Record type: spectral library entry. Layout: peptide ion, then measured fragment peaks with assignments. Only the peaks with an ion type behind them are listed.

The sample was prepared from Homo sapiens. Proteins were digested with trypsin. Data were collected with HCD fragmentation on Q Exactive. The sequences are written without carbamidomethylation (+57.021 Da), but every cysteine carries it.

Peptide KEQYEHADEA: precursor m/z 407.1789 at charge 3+
mz:136.076 | ab:70.02 | id:imm Y
mz:201.087 | ab:11.10 | id:y2-H2O
mz:240.135 | ab:28.27 | id:b2-H2O
mz:241.119 | ab:9.86 | id:b2-NH3
mz:258.145 | ab:17.19 | id:b2
mz:324.130 | ab:25.95 | id:internal-HAD
mz:368.194 | ab:10.24 | id:b3-H2O
mz:369.173 | ab:12.07 | id:b3-NH3
mz:386.208 | ab:14.76 | id:b3
mz:399.676 | ab:21.67 | id:b6-NH3^2
mz:443.706 | ab:14.53 | id:b7^2
mz:453.173 | ab:15.17 | id:internal-EHAD
mz:492.216 | ab:11.89 | id:b8-H2O^2
mz:492.708 | ab:44.65 | id:b8-NH3^2
mz:501.221 | ab:100.00 | id:b8^2
mz:565.744 | ab:9.74 | id:b9^2
mz:661.284 | ab:9.94 | id:b5-NH3
mz:678.309 | ab:30.05 | id:b5
mz:815.372 | ab:12.56 | id:b6
Posterior probability: 0.99

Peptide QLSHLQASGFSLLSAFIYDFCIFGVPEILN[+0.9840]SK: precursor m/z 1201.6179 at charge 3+
mz:129.103 | ab:3.59 | id:y1-H2O
mz:136.076 | ab:3.89 | id:imm Y
mz:199.108 | ab:3.69 | id:internal-PE-CO
mz:227.103 | ab:15.70 | id:internal-PE
mz:233.165 | ab:4.93 | id:internal-FI-CO
mz:234.145 | ab:13.66 | id:y2
mz:246.127 | ab:4.04 | id:internal-CI-CO
mz:261.160 | ab:3.89 | id:internal-FI
mz:274.121 | ab:4.63 | id:internal-CI
mz:306.146 | ab:4.79 | id:internal-SAF
mz:308.107 | ab:3.88 | id:internal-FC
mz:340.187 | ab:19.32 | id:internal-PEI
mz:349.172 | ab:31.74 | id:y3
mz:392.184 | ab:4.06 | id:internal-IYD
mz:419.231 | ab:4.04 | id:internal-LSAF
mz:423.135 | ab:4.47 | id:internal-DFC
mz:453.272 | ab:6.90 | id:internal-PEIL
mz:462.257 | ab:21.29 | id:y4
mz:539.250 | ab:4.02 | id:internal-FIYD
mz:568.299 | ab:21.88 | id:internal-PEILN[+0.9840]
mz:569.787 | ab:12.88 | id:b11-H2O^2
mz:575.340 | ab:11.17 | id:y5
mz:578.792 | ab:6.38 | id:b11^2
mz:626.330 | ab:9.35 | id:b12-H2O^2
mz:635.335 | ab:4.79 | id:b12^2
mz:655.332 | ab:3.99 | id:internal-PEILN[+0.9840]S
mz:690.360 | ab:4.43 | id:b6-NH3
mz:691.876 | ab:5.94 | id:b13^2
mz:707.385 | ab:5.62 | id:b6
mz:726.389 | ab:9.34 | id:b14-H2O^2
mz:726.887 | ab:9.86 | id:b14-H2O^2 13C
mz:735.391 | ab:3.71 | id:b14^2
mz:761.398 | ab:4.25 | id:b7-NH3
mz:761.905 | ab:10.01 | id:b15-H2O^2
mz:762.406 | ab:11.17 | id:b15-H2O^2 13C
mz:778.423 | ab:6.33 | id:b7
mz:783.427 | ab:7.29 | id:y7-H2O
mz:801.436 | ab:100.00 | id:y7
mz:844.443 | ab:4.17 | id:b16^2
mz:900.506 | ab:6.51 | id:y8
mz:957.527 | ab:22.47 | id:y9
mz:1069.547 | ab:7.12 | id:b10
mz:1104.595 | ab:22.23 | id:y10
mz:1138.568 | ab:5.00 | id:b11-H2O
mz:1139.565 | ab:5.80 | id:b11-H2O 13C
mz:1156.576 | ab:5.58 | id:b11
mz:1217.680 | ab:6.74 | id:y11
mz:1251.648 | ab:5.68 | id:b12-H2O
mz:1269.663 | ab:6.68 | id:b12
mz:1365.722 | ab:4.50 | id:b13-NH3
mz:1377.709 | ab:6.18 | id:y12
mz:1382.748 | ab:8.34 | id:b13
mz:1523.798 | ab:3.99 | id:b15-NH3
mz:1524.781 | ab:6.20 | id:y13
mz:1540.811 | ab:3.83 | id:b15
mz:1639.812 | ab:4.88 | id:y14
mz:1687.885 | ab:4.46 | id:b16
Posterior probability: 0.99